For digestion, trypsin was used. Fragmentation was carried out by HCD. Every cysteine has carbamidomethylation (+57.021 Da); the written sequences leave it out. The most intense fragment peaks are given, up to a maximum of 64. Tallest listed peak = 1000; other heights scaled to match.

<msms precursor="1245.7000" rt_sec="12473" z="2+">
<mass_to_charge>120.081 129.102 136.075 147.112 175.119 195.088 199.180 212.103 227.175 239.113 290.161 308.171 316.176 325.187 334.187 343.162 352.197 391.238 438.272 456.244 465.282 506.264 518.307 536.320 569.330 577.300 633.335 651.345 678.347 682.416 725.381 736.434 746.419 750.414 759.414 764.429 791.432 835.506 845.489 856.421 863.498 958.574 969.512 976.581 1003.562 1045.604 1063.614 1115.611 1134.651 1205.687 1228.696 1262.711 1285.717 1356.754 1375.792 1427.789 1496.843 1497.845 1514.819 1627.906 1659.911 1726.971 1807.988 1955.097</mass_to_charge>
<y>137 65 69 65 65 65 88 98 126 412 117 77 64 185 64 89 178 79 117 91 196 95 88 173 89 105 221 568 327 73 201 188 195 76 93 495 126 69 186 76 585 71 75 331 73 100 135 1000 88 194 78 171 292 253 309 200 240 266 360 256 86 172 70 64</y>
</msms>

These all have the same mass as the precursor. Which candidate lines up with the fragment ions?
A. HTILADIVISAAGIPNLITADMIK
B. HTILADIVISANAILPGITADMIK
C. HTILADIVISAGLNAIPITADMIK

A
Per candidate, the matched b and y ions number 28 for A, 22 for B and 22 for C.

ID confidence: very strong, 99%
Peak assignments:
  1115.611 y10
  863.498 b8
  651.345 b6
  764.429 b7
  239.113 b2
  1514.819 y15
  976.581 b9
  678.347 y6
  1375.792 b14
  1285.717 y12
  1627.906 y16
  1356.754 y13
  633.335 b6-H2O
  1427.789 y14
  465.282 b4
  746.419 b7-H2O
  1205.687 b12
  736.434 a7
  845.489 b8-H2O
  325.187 internal-IPN
  352.197 b3
  536.320 b5
  1726.971 y17
  1262.711 b13
  1063.614 b10
  227.175 internal-IL
  791.432 y7
  438.272 internal-IPNL
  577.300 y5
  1045.604 b10-H2O
  212.103 internal-PN
  506.264 y4
  518.307 b5-H2O
  199.180 internal-IL-CO
  1134.651 b11
  391.238 y3
  1228.696 y11
  958.574 b9-H2O
  835.506 a8
  129.102 y1-H2O
  147.112 y1
  334.187 b3-H2O
  1955.097 y19